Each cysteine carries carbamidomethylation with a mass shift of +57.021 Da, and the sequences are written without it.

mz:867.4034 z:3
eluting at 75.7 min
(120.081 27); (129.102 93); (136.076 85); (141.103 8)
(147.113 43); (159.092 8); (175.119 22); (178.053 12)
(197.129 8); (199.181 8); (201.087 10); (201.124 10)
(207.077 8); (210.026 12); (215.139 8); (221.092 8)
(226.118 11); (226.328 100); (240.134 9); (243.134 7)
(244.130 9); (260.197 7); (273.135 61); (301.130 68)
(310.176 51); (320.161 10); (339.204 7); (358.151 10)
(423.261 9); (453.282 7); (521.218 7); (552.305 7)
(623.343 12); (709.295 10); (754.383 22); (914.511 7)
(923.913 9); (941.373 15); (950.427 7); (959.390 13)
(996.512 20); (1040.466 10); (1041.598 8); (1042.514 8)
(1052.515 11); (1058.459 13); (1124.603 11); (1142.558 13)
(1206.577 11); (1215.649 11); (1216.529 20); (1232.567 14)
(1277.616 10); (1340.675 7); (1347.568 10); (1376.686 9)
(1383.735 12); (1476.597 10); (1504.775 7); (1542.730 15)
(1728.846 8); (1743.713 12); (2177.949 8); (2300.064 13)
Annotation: 147.113 y(1) +K; 310.176 y(2) +Y; 423.261 y(3) +I; 552.305 y(4) +E; 623.343 y(5) +A; 754.383 y(6) +M; 996.512 y(8) +EI; 1124.603 y(9) +K; 1340.675 y(11) +SE; 1542.730 y(13) +SD; 1728.846 y(15) +SV; 2300.064 y(20); 301.130 b(2) +HY; 358.151 b(3) +G; 521.218 b(4) +Y; 709.295 b(6) +TS; 959.390 b(8) +YS; 1058.459 b(9) +V; 1347.568 b(12) +SDS; 1476.597 b(13) +E; 923.913 b(16)²⁺ +KEI; 2177.949 b(19) +MAE; 129.102 y(1)-H2O; 941.373 b(8)-H2O; 273.135 a(2); 201.087 int(AE); 215.139 int(EI-CO); 221.092 int(YG); 243.134 int(EI); 136.076 immonium Y
Peptide matches:
* HYGYTSYSVSDSEKEIMAEIYK, 0.99
Chemical formula: C116H170N26O40S
Precursor mass error: +3.7 ppm
Share of listed intensity explained: 59%
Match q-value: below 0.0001
From protein: Cathepsin B (Ctsb, P00787)
Observed mass: 2599.188 Da
Likely co-fragmented peptide: AATIVATSDGSLWGLDR/2 at m/z 866.95, with 175.119 y(1); 244.130 b(3); 1206.577 y(11); 1277.616 y(12); 1376.686 y(13)

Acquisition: The specimen is from Rattus norvegicus. Conditions of this sample: strain: Brown Norway; material: visual cortex. Digest: trypsin. The spectra were recorded on Orbitrap Exploris 480.